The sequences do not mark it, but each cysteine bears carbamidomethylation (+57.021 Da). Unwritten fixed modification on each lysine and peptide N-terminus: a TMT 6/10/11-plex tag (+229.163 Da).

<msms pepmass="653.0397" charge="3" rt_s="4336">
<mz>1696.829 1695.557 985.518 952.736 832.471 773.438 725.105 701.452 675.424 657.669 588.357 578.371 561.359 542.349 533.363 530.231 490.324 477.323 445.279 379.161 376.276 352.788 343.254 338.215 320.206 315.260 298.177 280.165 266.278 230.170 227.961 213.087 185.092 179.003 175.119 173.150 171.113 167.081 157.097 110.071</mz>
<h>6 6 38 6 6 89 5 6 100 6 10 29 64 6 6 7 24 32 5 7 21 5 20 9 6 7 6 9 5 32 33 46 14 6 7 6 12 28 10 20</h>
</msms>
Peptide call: LFAPDPDPSLPTTK
Match confidence: confident
Modifications: only the fixed ones
Mass error: -0.1 ppm
Share of listed intensity explained: 77%
Bonds covered: 9 of 13
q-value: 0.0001
Residues whose order the peaks leave open: P4-D5, P6-D7, P8-L10
Ion assignments: 157.10 is internal-PS-CO, 167.08 is internal-PS-H2O, 185.09 is internal-PS, 213.09 is internal-PD, 230.17 is cleaved tag, 280.17 is internal-PSL-H2O, 298.18 is internal-PSL, 315.26 is a1, 338.22 is y4(2+), 343.25 is b1, 376.28 is y1, 477.32 is y2, 490.32 is b2, 533.36 is a3, 561.36 is b3, 578.37 is y3, 675.42 is y4, 773.44 is b5, 985.52 is b7

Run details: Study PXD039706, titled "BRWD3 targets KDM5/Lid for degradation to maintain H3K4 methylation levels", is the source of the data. Taxon: Drosophila melanogaster. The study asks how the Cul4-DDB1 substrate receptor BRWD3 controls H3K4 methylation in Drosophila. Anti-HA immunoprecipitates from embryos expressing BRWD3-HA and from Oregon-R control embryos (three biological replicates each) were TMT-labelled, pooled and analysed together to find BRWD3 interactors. The sample: material: embryos; time: 18-24 h after egg laying; extract: anti-HA immunoprecipitation; mixed conditions: BRWD3-HA IP and Oregon-R control IP, 3 replicates each. Enzyme: trypsin. Fragmentation was carried out by HCD, with Orbitrap Fusion as the instrument.